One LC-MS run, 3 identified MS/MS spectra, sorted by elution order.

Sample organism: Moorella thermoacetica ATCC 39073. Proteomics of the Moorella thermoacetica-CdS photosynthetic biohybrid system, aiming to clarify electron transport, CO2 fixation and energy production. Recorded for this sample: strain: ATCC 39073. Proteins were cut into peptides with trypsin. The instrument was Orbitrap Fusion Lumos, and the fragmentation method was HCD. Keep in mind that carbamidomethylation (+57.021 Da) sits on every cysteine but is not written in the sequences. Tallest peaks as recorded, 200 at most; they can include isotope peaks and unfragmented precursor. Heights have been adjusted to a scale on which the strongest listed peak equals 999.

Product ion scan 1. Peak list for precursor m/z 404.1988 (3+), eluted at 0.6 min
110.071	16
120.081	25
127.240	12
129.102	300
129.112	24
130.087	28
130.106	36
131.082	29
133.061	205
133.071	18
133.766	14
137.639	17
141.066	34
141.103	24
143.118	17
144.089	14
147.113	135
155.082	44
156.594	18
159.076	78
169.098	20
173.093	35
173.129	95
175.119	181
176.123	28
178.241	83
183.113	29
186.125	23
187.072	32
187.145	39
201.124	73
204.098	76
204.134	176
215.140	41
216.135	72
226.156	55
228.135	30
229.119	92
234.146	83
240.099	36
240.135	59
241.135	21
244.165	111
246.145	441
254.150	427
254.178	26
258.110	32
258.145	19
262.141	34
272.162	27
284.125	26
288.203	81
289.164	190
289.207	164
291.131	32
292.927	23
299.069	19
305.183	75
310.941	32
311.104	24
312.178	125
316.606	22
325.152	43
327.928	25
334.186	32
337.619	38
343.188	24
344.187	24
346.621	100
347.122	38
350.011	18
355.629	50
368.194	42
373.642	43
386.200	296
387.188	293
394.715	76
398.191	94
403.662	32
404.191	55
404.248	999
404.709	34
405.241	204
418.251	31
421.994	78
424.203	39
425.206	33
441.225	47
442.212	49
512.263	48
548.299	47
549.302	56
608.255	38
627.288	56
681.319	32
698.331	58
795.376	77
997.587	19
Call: EASKPADAEHR
How sure: 0.90
Chemical formula: C49H79N17O19
Theoretical neutral mass: 1209.5738 Da
Interpreted peaks: 110.071 Imm-H | 129.112 Imm-R | 156.594 y2^2 | 173.093 a2 | 175.119 y1 | 176.123 y1 13C | 312.178 y2 | 398.191 y7^2 | 424.203 y3-NH3 | 441.225 y3 | 512.263 y4 | 627.288 y5 | 681.319 b7-H2O | 698.331 y6 | 795.376 y7

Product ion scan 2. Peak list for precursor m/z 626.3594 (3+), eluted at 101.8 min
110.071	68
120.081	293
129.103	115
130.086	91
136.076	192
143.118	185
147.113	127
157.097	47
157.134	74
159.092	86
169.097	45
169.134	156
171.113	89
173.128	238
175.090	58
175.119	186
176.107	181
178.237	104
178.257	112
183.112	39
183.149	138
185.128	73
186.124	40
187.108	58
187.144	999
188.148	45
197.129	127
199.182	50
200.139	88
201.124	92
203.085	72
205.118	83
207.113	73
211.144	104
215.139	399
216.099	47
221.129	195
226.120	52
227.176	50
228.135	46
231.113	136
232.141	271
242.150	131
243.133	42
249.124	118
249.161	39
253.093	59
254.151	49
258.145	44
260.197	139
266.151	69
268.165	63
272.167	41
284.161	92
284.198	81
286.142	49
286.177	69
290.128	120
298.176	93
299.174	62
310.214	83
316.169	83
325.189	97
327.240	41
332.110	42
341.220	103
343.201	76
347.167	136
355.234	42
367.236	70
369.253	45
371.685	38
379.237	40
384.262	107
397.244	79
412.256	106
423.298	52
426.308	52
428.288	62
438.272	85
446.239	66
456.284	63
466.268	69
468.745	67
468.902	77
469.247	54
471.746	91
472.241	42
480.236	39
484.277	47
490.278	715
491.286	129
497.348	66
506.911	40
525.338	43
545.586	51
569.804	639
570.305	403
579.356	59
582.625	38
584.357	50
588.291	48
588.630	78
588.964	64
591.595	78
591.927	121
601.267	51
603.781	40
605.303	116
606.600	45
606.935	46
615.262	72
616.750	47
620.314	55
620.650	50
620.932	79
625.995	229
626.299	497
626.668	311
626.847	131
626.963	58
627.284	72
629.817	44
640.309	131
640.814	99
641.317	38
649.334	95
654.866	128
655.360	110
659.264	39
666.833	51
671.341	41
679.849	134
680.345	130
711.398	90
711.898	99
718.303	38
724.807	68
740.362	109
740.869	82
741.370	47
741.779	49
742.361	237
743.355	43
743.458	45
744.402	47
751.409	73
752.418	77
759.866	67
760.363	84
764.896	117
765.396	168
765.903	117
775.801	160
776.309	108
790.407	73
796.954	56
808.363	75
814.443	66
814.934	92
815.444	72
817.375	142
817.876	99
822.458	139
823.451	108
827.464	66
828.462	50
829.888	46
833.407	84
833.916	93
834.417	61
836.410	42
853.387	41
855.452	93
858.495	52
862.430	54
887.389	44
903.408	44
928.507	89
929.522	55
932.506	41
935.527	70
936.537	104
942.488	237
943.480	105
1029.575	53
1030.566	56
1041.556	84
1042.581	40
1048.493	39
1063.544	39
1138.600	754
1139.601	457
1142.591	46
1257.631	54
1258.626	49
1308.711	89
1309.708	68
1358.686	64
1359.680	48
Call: TLAGLLGLPVSIHDPAFR
How sure: 0.99
Chemical formula: C87H141N23O23
Theoretical neutral mass: 1876.0571 Da
Interpreted peaks: 110.071 Imm-H | 120.081 Imm-F | 143.118 int(GL-CO) | 157.134 int(LA-CO) | 169.097 int(PA) | 171.113 int(GL) | 173.128 int(SI-CO) | 175.119 y1 | 183.112 int(SI-H2O) | 183.149 int(LP-CO) | 185.128 int(LA) | 187.108 int(VS) | 187.144 a2 | 188.148 a2 13C | 197.129 b2-H2O | 199.182 int(LL-CO) | 201.124 int(SI) | 211.144 int(LP) | 215.139 b2 | 227.176 int(LL) | 242.150 int(LAG) | 253.093 int(HD) | 266.151 int(PVS-H2O) | 268.165 b3-H2O | 284.161 int(PVS) | 284.198 int(GLL) | 286.177 b3 | 310.214 int(LPV) | 316.169 int(PAF) | 325.189 b4-H2O | 341.220 int(GLLG) | 343.201 b4 | 355.234 int(LAGL) | 367.236 int(GLPV) | 371.685 y6^2 | 397.244 int(LPVS) | 428.288 a5 | 438.272 b5-H2O | 456.284 b5 | 471.746 y8^2 | 490.278 y4 | 491.286 y4 13C | 569.804 y10^2 | 570.305 y10^2 13C | 588.291 y5-NH3 | 605.303 y5 | 649.334 int(PVSIHD) | 654.866 y12^2 | 711.398 y13^2 | 711.898 y13^2 13C | 742.361 y6 | 823.451 y16-NH3^2 | 855.452 y7 | 942.488 y8 | 1041.556 y9 | 1138.600 y10 | 1139.601 y10 13C | 1308.711 y12 | 1309.708 y12 13C
Probably co-isolated: FTVGITDDVTHTSLEIK [z=3] - 147.113 y1 | 249.124 b2 | 260.197 y2 | 827.464 y7 | 928.507 y8 | 1257.631 y11 | 1358.686 y12

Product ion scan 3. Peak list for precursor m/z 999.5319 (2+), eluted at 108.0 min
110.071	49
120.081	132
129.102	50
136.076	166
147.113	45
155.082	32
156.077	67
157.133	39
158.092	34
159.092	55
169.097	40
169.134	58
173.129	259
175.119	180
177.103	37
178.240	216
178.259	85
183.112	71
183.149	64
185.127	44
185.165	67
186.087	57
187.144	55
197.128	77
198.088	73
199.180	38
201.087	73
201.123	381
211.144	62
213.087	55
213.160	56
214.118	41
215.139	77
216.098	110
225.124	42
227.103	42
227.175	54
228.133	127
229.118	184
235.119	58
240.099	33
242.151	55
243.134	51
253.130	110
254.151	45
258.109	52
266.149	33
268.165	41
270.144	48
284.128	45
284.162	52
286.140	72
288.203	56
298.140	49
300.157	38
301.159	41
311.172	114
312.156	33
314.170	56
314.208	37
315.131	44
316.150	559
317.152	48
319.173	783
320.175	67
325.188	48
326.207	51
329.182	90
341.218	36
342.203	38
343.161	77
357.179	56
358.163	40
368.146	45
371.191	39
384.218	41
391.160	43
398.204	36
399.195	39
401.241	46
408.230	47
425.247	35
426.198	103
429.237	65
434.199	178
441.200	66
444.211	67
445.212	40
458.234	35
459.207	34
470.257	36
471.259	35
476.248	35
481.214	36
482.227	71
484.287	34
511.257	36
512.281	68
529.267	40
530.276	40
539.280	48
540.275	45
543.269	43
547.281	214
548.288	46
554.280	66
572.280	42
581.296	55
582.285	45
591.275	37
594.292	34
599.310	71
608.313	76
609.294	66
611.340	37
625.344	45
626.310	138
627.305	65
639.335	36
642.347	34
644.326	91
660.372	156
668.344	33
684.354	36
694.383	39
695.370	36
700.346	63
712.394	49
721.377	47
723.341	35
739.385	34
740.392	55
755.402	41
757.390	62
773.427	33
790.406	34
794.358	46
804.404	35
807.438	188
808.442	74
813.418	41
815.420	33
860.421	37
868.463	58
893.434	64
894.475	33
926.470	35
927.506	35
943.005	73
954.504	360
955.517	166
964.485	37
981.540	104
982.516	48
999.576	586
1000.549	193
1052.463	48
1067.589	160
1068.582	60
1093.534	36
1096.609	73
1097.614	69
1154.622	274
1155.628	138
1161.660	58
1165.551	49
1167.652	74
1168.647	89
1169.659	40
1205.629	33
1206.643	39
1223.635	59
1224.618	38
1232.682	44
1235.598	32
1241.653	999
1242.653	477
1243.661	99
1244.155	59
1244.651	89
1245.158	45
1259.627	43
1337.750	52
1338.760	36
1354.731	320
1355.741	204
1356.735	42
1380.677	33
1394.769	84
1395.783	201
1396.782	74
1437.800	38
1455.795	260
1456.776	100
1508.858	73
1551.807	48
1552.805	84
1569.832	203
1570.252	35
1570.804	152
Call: SLDLNTISSLFFIIDGSR
How sure: 0.99
Chemical formula: C90H144N22O29
Theoretical neutral mass: 1997.0470 Da
Interpreted peaks: 120.081 Imm-F | 158.092 y1-NH3 | 173.129 a2 | 175.119 y1 | 183.112 b2-H2O | 187.144 int(TI-CO) | 197.128 int(TI-H2O) | 198.088 int(NT-H2O) | 199.180 int(II-CO) | 201.123 b2 | 215.139 int(TI) | 216.098 int(NT) | 227.175 int(II) | 228.133 int(LN) | 229.118 int(LD) | 286.140 int(IDG) | 298.140 b3-H2O | 301.159 y3-H2O | 311.172 int(LNT-H2O) | 316.150 b3 | 317.152 b3 13C | 319.173 y3 | 320.175 y3 13C | 329.182 int(LNT) | 342.203 int(LDL) | 343.161 int(DLN) | 401.241 a4 | 408.230 int(LFF) | 429.237 b4 | 434.199 y4 | 444.211 int(DLNT) | 445.212 int(DLNT) 13C | 547.281 y5 | 548.288 y5 13C | 626.310 b6-H2O | 627.305 b6-NH3 | 644.326 b6 | 660.372 y6 | 790.406 y7-NH3 | 807.438 y7 | 808.442 y7 13C | 954.504 y8 | 1067.589 y9 | 1154.622 y10 | 1155.628 y10 13C | 1223.635 y11-H2O | 1224.618 y11-NH3 | 1241.653 y11 | 1242.653 y11 13C | 1243.661 y11 13C2 | 1354.731 y12 | 1355.741 y12 13C | 1356.735 y12 13C2 | 1455.795 y13 | 1551.807 y14-H2O | 1552.805 y14-NH3 | 1569.832 y14
Probably co-isolated: VGGFEIGGIAGLILGAAYYR [z=2] - 214.118 b3 | 572.280 y4 | 700.346 y6 | 1096.609 y10 | 1167.652 y11 | 1337.750 y13